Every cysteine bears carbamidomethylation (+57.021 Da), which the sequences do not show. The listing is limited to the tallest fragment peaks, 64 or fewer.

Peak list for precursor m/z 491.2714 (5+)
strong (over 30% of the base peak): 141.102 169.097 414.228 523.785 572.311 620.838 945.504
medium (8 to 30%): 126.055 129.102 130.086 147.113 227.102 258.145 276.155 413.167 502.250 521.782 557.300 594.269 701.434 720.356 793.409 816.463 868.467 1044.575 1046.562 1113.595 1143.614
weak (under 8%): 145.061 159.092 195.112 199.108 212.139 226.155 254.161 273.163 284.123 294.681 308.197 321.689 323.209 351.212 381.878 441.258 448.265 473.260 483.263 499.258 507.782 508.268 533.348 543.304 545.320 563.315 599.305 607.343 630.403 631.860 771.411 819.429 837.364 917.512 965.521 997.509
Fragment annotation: {"129.102": "y1-H2O", "130.086": "y1-NH3", "141.102": "a2", "147.113": "y1", "169.097": "b2", "195.112": "PP internal", "199.108": "PE-CO internal", "226.155": "PK internal", "227.102": "PE internal", "254.161": "PR internal", "258.145": "y2-H2O", "276.155": "y2", "284.123": "PEG internal", "294.681": "b6(2+)", "308.197": "PPL internal", "323.209": "PPK internal", "351.212": "PPR internal", "381.878": "y10(3+)", "413.167": "PEGE internal", "414.228": "y11(3+)", "448.265": "PPPR internal", "502.250": "y4", "523.785": "y9(2+)", "533.348": "PKPPL internal", "545.320": "PPPRP internal", "557.300": "b11(2+)", "572.311": "y10(2+)", "599.305": "y5", "620.838": "y11(2+)", "701.434": "b7", "793.409": "y7", "1046.562": "y9", "1113.595": "b11", "1143.614": "y10"}
Candidate: APPKPPLPEGEVPPPRPPPPEEK
Certainty: 99%
Molecular formula: C114H178N28O32
Precursor mass error: +1.8 ppm
Explained intensity: 71%
Backbone bonds with an ion: 12 of 22
From protein: Vinculin (VCL, P18206)
Position in protein: 859-881
Protein's organism: Homo sapiens
Specificity: one end was not made by the enzyme
Order not shown by the fragments: A1-P2, P3-P6, P8-E11, P15-R16, P20-E21

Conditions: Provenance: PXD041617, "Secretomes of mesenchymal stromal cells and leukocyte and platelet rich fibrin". Taxon: Homo sapiens. The sample: material: L-PRF conditioned medium; extract: conditioned medium, 3 kDa ultrafiltration. Cleavage enzyme: trypsin. Note that the data were acquired on LTQ Orbitrap Elite with HCD fragmentation.